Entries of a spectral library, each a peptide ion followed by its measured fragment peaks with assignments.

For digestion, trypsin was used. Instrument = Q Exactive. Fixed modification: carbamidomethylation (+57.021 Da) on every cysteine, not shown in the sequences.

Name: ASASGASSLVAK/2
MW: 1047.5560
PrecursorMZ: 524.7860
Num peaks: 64
74.06 5
83.06 8
84.08 20 imm(K-17)
86.10 14 imm(L/I)
110.07 4
113.07 9
129.07 4 internal-GA
129.10 14 y1-18
130.09 7 y1-17
131.08 46 a2
136.08 18
141.07 15 b2-18
145.06 4 internal-SG
145.10 25
147.11 18 y1
157.13 4
159.08 60 b2
167.08 16
173.09 27
178.05 7
192.02 6
198.09 7 internal-ASG-18
207.11 10
210.03 100
212.10 42 b3-18
216.10 5 internal-ASG
218.15 19 y2
228.10 5 internal-SAS-18
230.11 5 b3
232.93 7
244.13 14
246.11 7 internal-SAS
272.13 5
285.12 6
314.08 5
317.14 5 b4
317.22 10 y3
350.15 8
370.92 8
383.01 4
398.66 11
401.23 4 y9-18^2
407.67 18
410.23 6 y9^2
436.75 8 y10-18^2
438.27 11
443.19 7
451.67 5
460.67 5
473.78 6
480.26 6 y11-18^2
515.71 7
517.34 5 y5
602.32 4
604.37 24 y6
675.41 13 y7
691.40 11
732.43 52 y8
801.44 5 y9-18
804.48 6
819.46 54 y9
875.52 12
890.50 23 y10
977.52 4
Probability correct: 99%

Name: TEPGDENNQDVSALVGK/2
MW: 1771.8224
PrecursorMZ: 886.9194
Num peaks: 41
129.10 6 y1-18
147.11 3 y1
160.04 2
178.05 6
186.12 4 y2-18
203.10 13 a2
204.14 33 y2
210.03 30
231.10 8 b2
244.01 7
270.11 11 internal-PGD
299.17 6
303.20 16 y3
383.01 3
399.15 7 internal-EPGD
416.29 8 y4
487.32 2 y5
496.17 2
504.26 2
513.19 2 internal-PGDEN
555.23 6
574.36 9 y6
627.24 2 internal-PGDENN
673.43 3 y7
762.87 3 y15-18^2
763.37 10 y15-17^2
771.88 100 y15^2
788.46 9 y8
870.32 5
916.52 2 y9
969.39 2
1006.46 3
1030.56 4 y10
1144.61 7 y11
1176.58 7
1240.56 3
1273.64 3 y12
1305.61 3
1339.62 3
1376.64 6
1542.74 9 y15
Probability correct: 99%

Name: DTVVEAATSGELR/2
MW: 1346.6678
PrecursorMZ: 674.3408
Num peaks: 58
102.06 2 imm(E)
115.09 2
123.99 3
129.10 9
136.08 3
144.07 2
147.11 4
171.15 9 internal-VV-28
173.13 2 internal-TV-28
175.12 12 y1
176.02 3
178.05 4
187.11 4
189.09 10 a2
194.03 2
197.13 2
199.07 15 b2-18
199.15 9 internal-VV
199.18 3
201.12 11 internal-TV
210.03 38
217.08 26 b2
229.12 14 internal-VE
244.13 2 internal-AAT
244.17 4
258.11 3
260.04 2
269.96 2
270.15 8
288.16 2 a3
288.20 17 y2
298.14 79 b3-18
300.16 8 internal-VEA
316.15 52 b3
328.19 3 internal-VVE
387.23 2 a4
415.22 12 b4
445.20 2
463.96 3
474.27 14 y4
488.78 3
498.22 2
498.97 7
544.27 3
561.30 19 y5
579.93 3
597.29 3 b6-18
615.30 6 b6
662.35 36 y6
715.38 2 y7-18
733.39 46 y7
734.40 11
804.42 72 y8
915.45 12 y9-18
933.47 100 y9
976.54 3
1032.54 60 y10
1131.60 3 y11
Probability correct: 99%

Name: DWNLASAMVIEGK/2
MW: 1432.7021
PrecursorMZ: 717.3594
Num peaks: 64
104.05 6 imm(M)
120.08 11
129.10 14 y1-18
130.07 22
130.09 4 y1-17
132.08 12
136.08 16
143.05 18
147.11 8 y1
159.09 30 imm(W)
175.12 8
186.12 4 y2-18
187.09 15
200.14 21 internal-NL-28
204.13 27 y2
210.03 9
228.13 15 internal-NL
256.11 6
274.12 90 a2
284.10 32 b2-18
290.12 8 internal-SAM
299.17 7 internal-NLA
301.13 9 internal-WN
302.11 100 b2
315.17 19 y3-18
328.13 4
333.18 31 y3
361.15 7 internal-ASAM
388.16 8 a3
389.19 14 internal-SAMV
398.15 8 b3-18
416.16 75 b3
442.21 5
446.26 38 y4
460.22 12
461.24 4
501.25 5 a4
502.28 6
517.27 4
529.24 17 b4
541.34 5
545.33 16 y5
555.25 6
571.25 4
573.31 7
583.25 4 b5-17
600.28 5 b5
645.34 7
660.80 5
670.32 4
676.37 15 y6
687.35 5
700.39 4
747.42 22
834.44 59 y8
886.46 6
887.47 11 y9-18
899.55 5
905.48 91 y9
964.44 4
1018.56 25 y10
1058.63 5
1115.59 7 y11-17
1132.61 23 y11
Probability correct: 99%

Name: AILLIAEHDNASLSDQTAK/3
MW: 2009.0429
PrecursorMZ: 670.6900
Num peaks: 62
147.11 5 y1
157.13 55 a2
160.04 5
173.13 3
175.12 4
176.02 11
178.05 15
185.13 41 b2
192.02 3
199.18 16 internal-IL-28
204.99 2
210.01 3
210.03 100
212.02 16
218.15 3 y2
221.13 17
225.00 3
227.18 13 internal-IL
242.00 12
243.99 9
249.12 13
253.19 4
298.21 29 b3
299.06 3
300.06 3
319.20 4 y3
357.07 5
359.03 6
359.07 3
360.03 12
361.03 23
363.03 15
411.30 4 b4
431.09 5
447.26 5 y4
469.30 3
622.29 3
638.83 4
643.81 17 y12^2
649.32 15 y6
699.32 3 y13-18^2
713.38 3
735.36 4
743.85 12 y14^2
762.40 4 y7
791.89 3
800.39 35 y15^2
841.44 3
842.43 4
843.45 3
848.41 12 y16-17^2
849.43 19 y8
856.92 17 y16^2
857.44 14
864.43 3
913.47 30 y17^2
920.48 5 y9
962.50 5
963.52 3
1090.55 4
1091.55 9
1149.55 14 y11
Probability correct: 99%

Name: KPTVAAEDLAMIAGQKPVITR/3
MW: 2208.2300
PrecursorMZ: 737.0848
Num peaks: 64
171.11 19 internal-VA
173.13 7
175.12 31 y1
181.10 16 internal-PT-18
185.13 7 internal-LA
185.17 14
199.11 14 internal-PT
203.12 30
210.03 63
215.14 19 internal-IT
225.12 8
226.12 20
226.16 31 b2
229.12 15 internal-DL
246.16 7
280.17 17
449.78 16 y8^2
485.30 20 y9^2
498.77 8 b10^2
557.82 43
558.32 100
564.30 8
564.81 8
572.83 32
573.32 69
585.37 56 y5
607.37 8 y11^2
694.39 21 y20^3
705.34 13
708.37 16
710.31 14
713.47 24 y6
722.42 7
731.09 27 precursor-18^3
781.36 7
790.49 7
807.44 15
812.42 16 b8
829.93 19
856.98 27 y16^2
885.44 7
892.50 34 y17^2
894.45 22
898.55 58 y8
899.57 8
920.53 24
922.50 7
925.50 8 b9
944.49 8
969.59 79 y9
992.55 20 y19^2
996.54 43 b10
999.50 8
1008.50 8
1017.58 24
1018.58 32
1041.08 23 y20^2
1082.68 28 y10
1114.63 22
1115.64 34
1127.58 46 b11
1144.61 18
1145.64 37
1213.71 21 y11
Probability correct: 99%